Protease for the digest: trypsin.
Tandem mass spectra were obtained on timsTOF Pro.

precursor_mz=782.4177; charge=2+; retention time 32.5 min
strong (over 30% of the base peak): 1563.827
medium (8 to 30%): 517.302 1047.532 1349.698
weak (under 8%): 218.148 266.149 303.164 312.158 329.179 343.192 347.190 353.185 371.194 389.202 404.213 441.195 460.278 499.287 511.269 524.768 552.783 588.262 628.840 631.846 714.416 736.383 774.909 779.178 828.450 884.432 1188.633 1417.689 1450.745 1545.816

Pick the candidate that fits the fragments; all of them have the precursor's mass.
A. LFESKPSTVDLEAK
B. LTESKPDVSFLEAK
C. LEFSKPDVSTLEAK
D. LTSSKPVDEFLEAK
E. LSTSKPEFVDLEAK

LTSSKPVDEFLEAK, choice D.

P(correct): 99%
Marked peaks: 218.148 [y2], 312.158 [internal PVD], 329.179 [y3-18], 347.190 [y3], 371.194 [b4-18], 389.202 [b4], 404.213 [internal TSSK], 460.278 [y4], 499.287 [b5-18], 517.302 [b5], 552.783 [b10^2+], 631.846 [y11^2+], 736.383 [y6], 828.450 [b8], 1047.532 [y9], 1349.698 [y12], 1450.745 [y13], 1563.827 [precursor]